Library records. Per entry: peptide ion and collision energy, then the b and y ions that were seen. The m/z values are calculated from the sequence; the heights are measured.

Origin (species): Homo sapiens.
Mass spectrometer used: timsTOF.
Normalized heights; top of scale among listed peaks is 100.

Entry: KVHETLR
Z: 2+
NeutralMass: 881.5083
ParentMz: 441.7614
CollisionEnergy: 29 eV
mz: [288.203, 389.251, 518.293, 655.352, 754.421]
intensity: [67, 100, 98, 100, 41]
assignment: ["y2", "y3", "y4", "y5", "y6"]

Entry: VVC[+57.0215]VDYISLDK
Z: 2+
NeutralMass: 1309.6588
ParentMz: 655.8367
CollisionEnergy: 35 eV
mz: [262.140, 359.175, 375.224, 458.243, 462.256, 573.270, 575.340, 738.403, 849.417, 853.430, 952.499, 1112.529, 1211.598]
intensity: [46, 75, 49, 21, 100, 63, 62, 14, 26, 16, 30, 92, 26]
assignment: ["y2", "b3", "y3", "b4", "y4", "b5", "y5", "y6", "b7", "y7", "y8", "y9", "y10"]

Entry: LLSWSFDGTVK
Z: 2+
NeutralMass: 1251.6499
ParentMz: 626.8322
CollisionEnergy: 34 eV
mz: [519.277, 666.346, 753.378, 906.436, 939.457, 1026.489, 1139.573]
intensity: [100, 75, 38, 79, 12, 64, 18]
assignment: ["y5", "y6", "y7", "b8", "y8", "y9", "y10"]

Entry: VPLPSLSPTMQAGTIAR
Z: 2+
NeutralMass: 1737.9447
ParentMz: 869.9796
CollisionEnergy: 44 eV
mz: [197.128, 246.156, 310.213, 359.240, 407.265, 460.288, 494.297, 517.309, 588.346, 607.381, 694.413, 716.405, 847.445, 892.514, 948.493, 1023.554, 1045.546, 1132.578, 1151.613, 1222.650, 1245.662, 1332.694, 1380.719, 1429.747, 1493.803, 1542.831]
intensity: [34, 10, 88, 27, 24, 22, 25, 58, 58, 44, 97, 60, 61, 21, 33, 17, 100, 30, 12, 19, 33, 15, 19, 61, 4, 31]
assignment: ["b2", "y2", "b3", "y3", "b4", "y4", "b5", "y5", "y6", "b6", "b7", "y7", "y8", "b9", "y9", "b10", "y10", "y11", "b11", "b12", "y12", "y13", "b14", "y14", "b15", "y15"]

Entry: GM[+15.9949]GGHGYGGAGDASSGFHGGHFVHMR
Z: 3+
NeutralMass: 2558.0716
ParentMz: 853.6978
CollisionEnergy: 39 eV
mz: [443.218, 456.166, 539.262, 542.287, 676.251, 733.272, 763.857, 883.436, 913.911, 940.457, 1023.953, 1052.464, 1077.516, 1482.570]
intensity: [49, 64, 85, 36, 42, 74, 100, 52, 73, 83, 57, 38, 23, 45]
assignment: ["y3", "b5", "y9 2+", "y4", "b7", "b8", "y14 2+", "y7", "y18 2+", "y8", "y20 2+", "y21 2+", "y9", "b17"]

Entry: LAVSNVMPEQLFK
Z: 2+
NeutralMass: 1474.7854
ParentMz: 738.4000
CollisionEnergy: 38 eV
mz: [371.229, 485.272, 584.340, 664.366, 715.381, 761.419, 892.460, 941.476, 991.528, 1105.571, 1192.603, 1291.672]
intensity: [54, 61, 16, 68, 17, 45, 100, 30, 52, 6, 40, 14]
assignment: ["b4", "b5", "b6", "y5", "b7", "y6", "y7", "b9", "y8", "y9", "y10", "y11"]

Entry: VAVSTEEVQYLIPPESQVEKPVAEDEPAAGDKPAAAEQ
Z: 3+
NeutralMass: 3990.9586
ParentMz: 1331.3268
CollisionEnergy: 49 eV
mz: [586.283, 716.346, 815.415, 1106.536, 1219.620, 1330.638, 1332.705]
intensity: [45, 76, 62, 100, 65, 96, 97]
assignment: ["y6", "b7", "b8", "b10", "b11", "y26 2+", "b12"]

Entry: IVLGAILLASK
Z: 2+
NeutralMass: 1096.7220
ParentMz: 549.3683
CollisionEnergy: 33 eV
mz: [418.266, 454.302, 531.350, 772.493, 885.577]
intensity: [100, 69, 63, 50, 55]
assignment: ["y4", "b5", "y5", "y8", "y9"]

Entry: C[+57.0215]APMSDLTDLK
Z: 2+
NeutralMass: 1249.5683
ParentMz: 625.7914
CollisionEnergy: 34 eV
mz: [232.075, 260.197, 375.224, 476.271, 704.383, 791.415, 876.359, 922.455, 1019.508, 1090.545]
intensity: [73, 100, 47, 65, 38, 63, 38, 50, 44, 20]
assignment: ["b2", "y2", "y3", "y4", "y6", "y7", "b8", "y8", "y9", "y10"]

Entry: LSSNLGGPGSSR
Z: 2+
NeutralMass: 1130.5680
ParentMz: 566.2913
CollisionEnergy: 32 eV
mz: [402.198, 503.257, 515.282, 560.279, 617.300, 730.384, 844.427, 870.432, 931.459, 1018.491]
intensity: [11, 30, 28, 25, 100, 16, 27, 31, 13, 16]
assignment: ["b4", "y5", "b5", "y6", "y7", "y8", "y9", "b10", "y10", "y11"]

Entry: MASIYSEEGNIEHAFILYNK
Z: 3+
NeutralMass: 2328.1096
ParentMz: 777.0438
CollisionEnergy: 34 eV
mz: [290.117, 403.201, 537.303, 650.387, 709.875, 774.396, 838.918, 868.493, 882.434, 896.914, 963.965, 968.403, 1005.552, 1020.507, 1064.023, 1082.446, 1099.542, 1134.594, 1418.743]
intensity: [81, 28, 37, 24, 30, 93, 36, 30, 57, 57, 100, 20, 27, 29, 51, 32, 33, 20, 31]
assignment: ["b3", "b4", "y4", "y5", "y12 2+", "y13 2+", "y14 2+", "y7", "y15 2+", "b16 2+", "y16 2+", "b9", "y8", "y17 2+", "y18 2+", "b10", "y19 2+", "y9", "y12"]

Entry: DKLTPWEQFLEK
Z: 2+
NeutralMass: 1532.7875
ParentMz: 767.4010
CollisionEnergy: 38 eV
mz: [357.213, 458.261, 536.308, 664.366, 741.393, 793.409, 870.436, 979.488, 998.494, 1076.541, 1177.589, 1290.673]
intensity: [40, 100, 34, 27, 6, 21, 19, 17, 26, 40, 35, 22]
assignment: ["b3", "b4", "y4", "y5", "b6", "y6", "b7", "y7", "b8", "y8", "y9", "y10"]

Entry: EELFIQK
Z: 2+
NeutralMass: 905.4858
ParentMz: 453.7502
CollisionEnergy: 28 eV
mz: [275.171, 388.255, 535.324, 632.329, 648.408, 777.451]
intensity: [57, 100, 80, 84, 75, 58]
assignment: ["y2", "y3", "y4", "b5", "y5", "y6"]

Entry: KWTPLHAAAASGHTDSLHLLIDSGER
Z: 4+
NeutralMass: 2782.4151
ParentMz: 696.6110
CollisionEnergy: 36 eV
mz: [361.183, 448.215, 453.253, 520.280, 563.242, 626.366, 676.326, 677.852, 715.370, 728.376, 772.884, 789.410, 868.932, 902.494, 939.969, 975.487, 1011.006, 1039.553, 1191.627]
intensity: [61, 79, 96, 100, 41, 82, 63, 8, 32, 84, 90, 35, 35, 29, 79, 66, 64, 30, 29]
assignment: ["y3", "y4", "b8 2+", "y9 2+", "y5", "b5", "y6", "y12 2+", "b14 2+", "y13 2+", "b15 2+", "y7", "y16 2+", "y8", "y18 2+", "y19 2+", "y20 2+", "y9", "b12"]